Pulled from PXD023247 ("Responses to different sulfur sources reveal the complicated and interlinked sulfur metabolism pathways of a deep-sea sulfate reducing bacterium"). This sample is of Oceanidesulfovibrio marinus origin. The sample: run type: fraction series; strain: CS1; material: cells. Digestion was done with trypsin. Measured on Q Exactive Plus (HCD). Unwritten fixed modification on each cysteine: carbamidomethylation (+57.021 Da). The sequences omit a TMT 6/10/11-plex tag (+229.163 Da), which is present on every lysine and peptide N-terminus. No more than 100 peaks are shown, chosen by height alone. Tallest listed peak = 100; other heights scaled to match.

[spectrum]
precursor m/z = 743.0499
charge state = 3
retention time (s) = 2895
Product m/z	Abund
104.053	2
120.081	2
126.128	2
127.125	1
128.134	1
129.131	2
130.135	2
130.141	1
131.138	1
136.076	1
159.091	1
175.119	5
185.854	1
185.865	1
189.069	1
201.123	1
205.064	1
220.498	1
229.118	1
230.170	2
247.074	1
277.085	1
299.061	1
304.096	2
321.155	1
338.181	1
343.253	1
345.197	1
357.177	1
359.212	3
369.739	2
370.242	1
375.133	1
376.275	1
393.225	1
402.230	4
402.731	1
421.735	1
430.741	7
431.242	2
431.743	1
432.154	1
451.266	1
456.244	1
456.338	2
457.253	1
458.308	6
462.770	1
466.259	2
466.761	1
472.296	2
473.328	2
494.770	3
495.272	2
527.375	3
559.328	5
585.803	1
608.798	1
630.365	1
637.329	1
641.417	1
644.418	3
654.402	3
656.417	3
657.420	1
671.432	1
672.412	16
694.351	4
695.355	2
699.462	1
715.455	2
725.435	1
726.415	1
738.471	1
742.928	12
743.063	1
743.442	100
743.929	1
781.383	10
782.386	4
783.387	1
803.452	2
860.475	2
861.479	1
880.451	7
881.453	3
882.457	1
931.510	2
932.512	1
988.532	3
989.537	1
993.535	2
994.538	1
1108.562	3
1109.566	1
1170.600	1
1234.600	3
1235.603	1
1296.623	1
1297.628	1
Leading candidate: LLAEM(+15.99)GAGMDIVSGGELYR
Probability: 99%
PTMs: oxidation on M5; Mass error: +2.3 ppm; Share of listed intensity explained: 31%; Species: Oceanidesulfovibrio marinus; Measured neutral mass: 2226.128 Da
Assigned peaks: 781.38 y7; 880.45 y8; 175.12 y1; 694.35 y6; 782.39 y7 iso1; 656.42 b4; 881.45 y8 iso1; 988.53 b8; 1234.60 b10; 527.38 b3; 1108.56 y10; 456.34 b2; 304.10 internal GMD; 860.48 b6; 230.17 tag ion; 129.13 reporter ion; 931.51 b7; 104.05 immonium M; 803.45 b5; 993.54 y9; 695.36 y6 iso1; 126.13 reporter ion; 130.14 reporter ion; 1235.60 b10 iso1; 130.14 reporter ion; 131.14 reporter ion; 637.33 y5; 1109.57 y10 iso1; 343.25 b1; 451.27 y3; 357.18 internal GGEL; 136.08 immonium Y; 128.13 reporter ion; 127.13 reporter ion; 1296.62 y12; 989.54 b8 iso1; 338.18 y2; 657.42 b4 iso1; 861.48 b6 iso1; 994.54 y9 iso1; 932.51 b7 iso1; 1170.60 b10-64; 1297.63 y12 iso1; 375.13 internal AGMD; 321.16 y2-17; 783.39 y7 iso2; 882.46 y8 iso2